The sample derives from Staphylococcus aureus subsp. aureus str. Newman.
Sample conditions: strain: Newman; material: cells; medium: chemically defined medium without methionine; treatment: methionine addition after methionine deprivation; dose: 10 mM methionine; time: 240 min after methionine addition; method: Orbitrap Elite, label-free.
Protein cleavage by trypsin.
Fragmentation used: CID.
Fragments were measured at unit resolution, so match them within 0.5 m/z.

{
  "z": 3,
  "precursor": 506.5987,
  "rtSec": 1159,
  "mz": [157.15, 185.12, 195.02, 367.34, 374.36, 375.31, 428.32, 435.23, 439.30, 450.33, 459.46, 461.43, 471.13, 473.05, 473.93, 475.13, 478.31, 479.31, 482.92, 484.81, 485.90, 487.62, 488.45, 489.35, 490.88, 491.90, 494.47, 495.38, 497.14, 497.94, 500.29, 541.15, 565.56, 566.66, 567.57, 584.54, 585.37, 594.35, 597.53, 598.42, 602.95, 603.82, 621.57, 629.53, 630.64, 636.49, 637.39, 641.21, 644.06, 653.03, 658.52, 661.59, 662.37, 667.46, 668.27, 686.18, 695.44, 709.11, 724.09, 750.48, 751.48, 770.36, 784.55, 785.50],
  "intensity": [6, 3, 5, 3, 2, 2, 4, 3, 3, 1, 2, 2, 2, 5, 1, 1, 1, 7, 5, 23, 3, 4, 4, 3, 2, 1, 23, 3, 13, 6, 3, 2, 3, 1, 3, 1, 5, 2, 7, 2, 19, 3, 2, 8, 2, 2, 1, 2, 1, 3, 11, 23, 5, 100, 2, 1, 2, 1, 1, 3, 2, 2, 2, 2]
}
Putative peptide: AIEAERDTDELKK
Match confidence: near certain, 99%
Mods: none | Theoretical neutral mass: 1516.7733 Da | Precursor mass error: +0.6 ppm | Backbone bonds with an ion: 3 of 12 | Measured neutral mass: 1516.774 Da | Residues whose order the peaks leave open: A1-I2, A4-D7, T8-K13
Assignments: 602.95 [y10^2], 667.46 [y11^2], 185.12 [b2], 785.50 [b7], 658.52 [y11-H2O^2], 497.14 [b5-NH3], 157.15 [a2], 497.94 [b5-NH3 iso1]